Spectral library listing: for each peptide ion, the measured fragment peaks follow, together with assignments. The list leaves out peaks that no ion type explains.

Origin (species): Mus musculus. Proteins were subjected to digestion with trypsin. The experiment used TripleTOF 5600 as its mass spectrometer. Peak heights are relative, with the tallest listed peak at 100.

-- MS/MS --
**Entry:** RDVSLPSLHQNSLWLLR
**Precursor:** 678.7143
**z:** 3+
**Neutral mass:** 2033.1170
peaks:
mz 1463.834 abund 15 y12
mz 1166.646 abund 10 y9
mz 1029.582 abund 100 y8
mz 1012.577 abund 15 y8-NH3
mz 901.531 abund 67 y7
mz 868.481 abund 59 b8
mz 787.477 abund 21 y6
mz 755.404 abund 24 b7
mz 700.451 abund 17 y5
mz 673.038 abund 14 parent-NH3 3+
mz 583.835 abund 17 y9 2+
mz 571.323 abund 41 b5
mz 567.318 abund 11 b10 2+
mz 501.250 abund 14 int NSLW
mz 458.237 abund 14 b4
Match probability: 99%